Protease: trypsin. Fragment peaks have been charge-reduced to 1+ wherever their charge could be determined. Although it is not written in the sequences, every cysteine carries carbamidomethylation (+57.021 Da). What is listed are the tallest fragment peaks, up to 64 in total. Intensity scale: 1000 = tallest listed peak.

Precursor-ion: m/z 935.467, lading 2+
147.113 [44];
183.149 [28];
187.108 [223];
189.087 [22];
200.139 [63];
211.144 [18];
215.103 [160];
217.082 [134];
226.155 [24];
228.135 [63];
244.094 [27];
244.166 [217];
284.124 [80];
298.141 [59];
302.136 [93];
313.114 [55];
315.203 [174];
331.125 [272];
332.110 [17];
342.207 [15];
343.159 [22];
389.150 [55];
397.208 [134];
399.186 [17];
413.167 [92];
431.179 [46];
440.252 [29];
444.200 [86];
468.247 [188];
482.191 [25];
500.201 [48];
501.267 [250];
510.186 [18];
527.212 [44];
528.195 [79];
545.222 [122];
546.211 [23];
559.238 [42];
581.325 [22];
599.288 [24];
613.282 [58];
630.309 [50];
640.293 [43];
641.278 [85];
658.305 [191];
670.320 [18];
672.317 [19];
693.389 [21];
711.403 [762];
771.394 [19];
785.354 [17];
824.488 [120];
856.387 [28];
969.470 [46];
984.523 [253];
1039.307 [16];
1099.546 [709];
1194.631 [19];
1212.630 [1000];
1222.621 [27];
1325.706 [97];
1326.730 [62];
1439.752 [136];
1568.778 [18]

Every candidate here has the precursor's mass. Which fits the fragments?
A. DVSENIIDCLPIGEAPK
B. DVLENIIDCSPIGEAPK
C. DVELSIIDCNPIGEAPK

A, namely DVSENIIDCLPIGEAPK. Matched fragment ions of the b and y series: 18 for A, 6 for B and 6 for C.

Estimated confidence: confident
Peak labels: 1212.630 is y11, 711.403 is y7, 1099.546 is y10, 331.125 is int(SEN), 984.523 is y9, 501.267 is y5, 187.108 is a2, 244.166 is y2, 658.305 is b6, 468.247 is int(PIGEA), 315.203 is y3, 215.103 is b2, 1439.752 is y13, 217.082 is int(SE), 397.208 is int(PIGE), 545.222 is b5, 824.488 is y8, 1325.706 is y12, 302.136 is b3, 413.167 is b4-H2O, 641.278 is b6-NH3, 284.124 is b3-H2O, 528.195 is b5-NH3, 200.139 is int(NI-CO), 228.135 is int(NI), 298.141 is int(EAP), 313.114 is int(SEN-H2O), 389.150 is int(IDC), 630.309 is a6, 431.179 is b4, 527.212 is b5-H2O, 147.113 is y1, 640.293 is b6-H2O, 183.149 is int(LP-CO), 244.094 is int(EN), 226.155 is y2-H2O, 189.087 is int(SE-CO), 693.389 is y7-H2O, 771.394 is b7, 1194.631 is y11-H2O, 1568.778 is y14, 211.144 is int(LP)